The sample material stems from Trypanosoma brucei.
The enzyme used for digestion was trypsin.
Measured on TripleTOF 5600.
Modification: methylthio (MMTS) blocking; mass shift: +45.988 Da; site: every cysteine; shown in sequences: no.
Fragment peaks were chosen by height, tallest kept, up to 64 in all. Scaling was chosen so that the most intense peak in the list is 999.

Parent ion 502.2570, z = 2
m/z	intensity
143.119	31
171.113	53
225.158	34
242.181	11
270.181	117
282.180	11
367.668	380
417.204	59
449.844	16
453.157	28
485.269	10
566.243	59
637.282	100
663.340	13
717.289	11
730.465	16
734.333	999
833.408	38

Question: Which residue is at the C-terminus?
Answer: Arginine, R.

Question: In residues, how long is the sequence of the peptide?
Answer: The peptide is 9 residues long.

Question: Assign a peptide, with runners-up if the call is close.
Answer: {"GLVPALCER": "99%"}

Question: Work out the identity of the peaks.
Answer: 453.16 [y_3], 566.24 [y_4], 637.28 [y_5], 734.33 [y_6], 367.67 [y_6(2+)], 833.41 [y_7], 417.20 [y_7(2+)], 171.11 [b_2], 270.18 [b_3], 143.12 [a_2], 282.18 [int PAL]

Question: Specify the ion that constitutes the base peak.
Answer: The peak at m/z 734.333 comes from y_6, that is, the last 6 residues (PALCER), charge 1+.

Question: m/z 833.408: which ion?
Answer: The ion y_7 gives the peak at m/z 833.408; it corresponds to the last 7 residues (VPALCER), charge 1+.